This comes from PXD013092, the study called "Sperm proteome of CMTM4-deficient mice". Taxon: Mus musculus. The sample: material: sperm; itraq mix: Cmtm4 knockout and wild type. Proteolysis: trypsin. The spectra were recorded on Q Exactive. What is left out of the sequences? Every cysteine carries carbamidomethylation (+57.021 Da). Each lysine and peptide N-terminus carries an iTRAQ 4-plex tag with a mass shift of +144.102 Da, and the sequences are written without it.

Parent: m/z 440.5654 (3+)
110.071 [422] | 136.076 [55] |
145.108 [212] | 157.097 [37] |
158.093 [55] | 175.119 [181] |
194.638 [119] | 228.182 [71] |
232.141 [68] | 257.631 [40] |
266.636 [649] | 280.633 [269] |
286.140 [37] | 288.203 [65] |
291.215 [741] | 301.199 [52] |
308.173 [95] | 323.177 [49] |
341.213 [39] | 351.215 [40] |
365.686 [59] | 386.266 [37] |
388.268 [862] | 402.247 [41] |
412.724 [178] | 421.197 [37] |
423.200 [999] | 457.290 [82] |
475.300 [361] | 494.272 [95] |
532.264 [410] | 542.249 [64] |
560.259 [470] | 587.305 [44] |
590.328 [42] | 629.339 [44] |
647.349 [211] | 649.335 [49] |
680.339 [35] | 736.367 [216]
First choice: YDHLGDSPK, 0.99
PTMs: only the fixed ones | Formula: C53[13C]6H90N14[15N]2O18 | Theoretical neutral mass: 1318.6761 Da | Mass error: -1.3 ppm | Intensity explained: 73% | Bond coverage: 8 of 8 | From protein: NADH-ubiquinone oxidoreductase 75 kDa subunit, mitochondrial (Ndufs1, Q91VD9) | Position in protein: 442-450 | Precursor neutral mass: 1318.674 Da
Fragment ions: 291.215: y1; 388.268: y2; 194.638: y2++; 475.300: y3; 590.328: y4; 647.349: y5; 308.173: b1; 423.200: b2; 560.259: b3; 280.633: b3++; 365.686: b5++; 457.290: y3-H2O; 629.339: y5-H2O; 542.249: b3-H2O; 532.264: a3; 286.140: LGD internal; 110.071: immonium H; 136.076: immonium Y; 145.108: intact tag